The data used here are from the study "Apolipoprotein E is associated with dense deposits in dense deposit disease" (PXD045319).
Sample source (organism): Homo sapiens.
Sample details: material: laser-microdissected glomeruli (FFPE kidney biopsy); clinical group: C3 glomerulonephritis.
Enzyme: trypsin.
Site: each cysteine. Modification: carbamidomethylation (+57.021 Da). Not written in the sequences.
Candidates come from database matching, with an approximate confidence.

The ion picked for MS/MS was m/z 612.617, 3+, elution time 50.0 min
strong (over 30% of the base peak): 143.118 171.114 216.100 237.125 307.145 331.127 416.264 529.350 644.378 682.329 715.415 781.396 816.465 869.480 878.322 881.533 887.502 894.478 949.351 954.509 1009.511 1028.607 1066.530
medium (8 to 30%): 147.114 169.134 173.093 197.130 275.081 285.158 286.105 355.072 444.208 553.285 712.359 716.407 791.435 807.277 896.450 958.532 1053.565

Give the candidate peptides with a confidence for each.
CGGLSCN[Deamidated]GAAATADLALGR
Certainty: 95%
Not ruled out: none

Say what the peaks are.
143.118: GL-CO internal; 171.114: GL internal; 173.093: AT internal; 275.081: b(3); 416.264: y(4); 529.350: y(5); 644.378: y(6); 715.415: y(7); 781.396: y(16) 2+; 807.277: b(8); 816.465: y(8); 869.480: y(9)-H2O; 878.322: b(9); 887.502: y(9); 949.351: b(10); 958.532: y(10)

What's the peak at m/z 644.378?
At m/z 644.378: y(6), corresponding to the last 6 residues (DLALGR), charge 1+.

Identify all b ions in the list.
b3, b8, b9 and b10.

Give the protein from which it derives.
Laminin subunit beta-2 (LAMB2, P55268), residues 1437 to 1455.